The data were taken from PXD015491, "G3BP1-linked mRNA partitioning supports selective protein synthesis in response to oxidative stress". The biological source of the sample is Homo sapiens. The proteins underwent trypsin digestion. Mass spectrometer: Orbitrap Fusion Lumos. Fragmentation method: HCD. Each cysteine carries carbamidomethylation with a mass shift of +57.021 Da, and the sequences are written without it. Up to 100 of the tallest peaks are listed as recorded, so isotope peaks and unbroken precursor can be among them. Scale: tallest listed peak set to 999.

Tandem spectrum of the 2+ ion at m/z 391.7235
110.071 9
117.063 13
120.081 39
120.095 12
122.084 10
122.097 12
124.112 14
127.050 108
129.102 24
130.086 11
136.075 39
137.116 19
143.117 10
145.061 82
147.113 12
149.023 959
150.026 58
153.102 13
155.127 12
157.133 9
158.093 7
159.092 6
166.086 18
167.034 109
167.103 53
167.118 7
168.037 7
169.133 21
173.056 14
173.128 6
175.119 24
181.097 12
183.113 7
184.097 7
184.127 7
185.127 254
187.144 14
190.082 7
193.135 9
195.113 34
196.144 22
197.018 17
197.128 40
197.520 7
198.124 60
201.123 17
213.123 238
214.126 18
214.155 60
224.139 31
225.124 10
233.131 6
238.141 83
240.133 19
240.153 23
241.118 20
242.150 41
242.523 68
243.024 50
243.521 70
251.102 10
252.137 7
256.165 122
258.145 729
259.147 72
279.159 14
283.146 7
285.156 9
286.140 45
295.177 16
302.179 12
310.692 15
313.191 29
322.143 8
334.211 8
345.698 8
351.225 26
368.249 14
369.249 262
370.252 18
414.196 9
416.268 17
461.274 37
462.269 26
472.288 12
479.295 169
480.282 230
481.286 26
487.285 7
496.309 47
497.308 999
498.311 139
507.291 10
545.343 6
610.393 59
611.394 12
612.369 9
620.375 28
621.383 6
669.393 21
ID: no reliable match
Neutral mass: 781.432 Da